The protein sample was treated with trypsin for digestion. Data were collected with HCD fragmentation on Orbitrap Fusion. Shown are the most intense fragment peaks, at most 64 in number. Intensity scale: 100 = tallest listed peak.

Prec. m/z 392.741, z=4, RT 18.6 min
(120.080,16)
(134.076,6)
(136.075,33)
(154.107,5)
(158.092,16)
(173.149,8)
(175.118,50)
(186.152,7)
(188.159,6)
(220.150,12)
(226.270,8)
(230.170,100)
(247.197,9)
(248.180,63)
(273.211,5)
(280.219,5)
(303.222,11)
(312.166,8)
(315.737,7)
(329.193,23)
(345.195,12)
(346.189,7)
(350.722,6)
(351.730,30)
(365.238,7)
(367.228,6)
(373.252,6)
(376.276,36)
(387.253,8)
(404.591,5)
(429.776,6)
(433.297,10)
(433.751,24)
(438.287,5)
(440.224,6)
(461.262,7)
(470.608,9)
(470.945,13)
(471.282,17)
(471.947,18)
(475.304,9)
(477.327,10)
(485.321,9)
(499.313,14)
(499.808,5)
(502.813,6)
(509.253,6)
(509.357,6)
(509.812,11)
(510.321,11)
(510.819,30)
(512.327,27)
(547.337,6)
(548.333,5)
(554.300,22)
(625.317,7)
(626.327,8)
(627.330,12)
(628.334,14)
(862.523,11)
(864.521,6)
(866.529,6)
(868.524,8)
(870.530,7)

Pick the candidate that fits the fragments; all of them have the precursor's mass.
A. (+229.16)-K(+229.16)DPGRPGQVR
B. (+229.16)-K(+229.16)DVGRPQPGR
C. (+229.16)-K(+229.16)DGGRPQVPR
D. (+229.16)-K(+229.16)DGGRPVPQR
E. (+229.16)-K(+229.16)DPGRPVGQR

B - (+229.16)-K(+229.16)DVGRPQPGR. Series b and y, matched ions: 3 for A, 6 for B, 3 for C, 3 for D and 3 for E.

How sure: firm, 99%
Fragment assignments: {"y1-NH3": 158.092, "y1": 175.118, "cleaved tag": 230.170, "y3-NH3": 312.166, "y3": 329.193, "b2(2+)": 351.730, "b4(2+)": 429.776, "y8(2+)": 433.751, "y4-NH3": 440.224, "b5-NH3(2+)": 499.313, "y5": 554.300}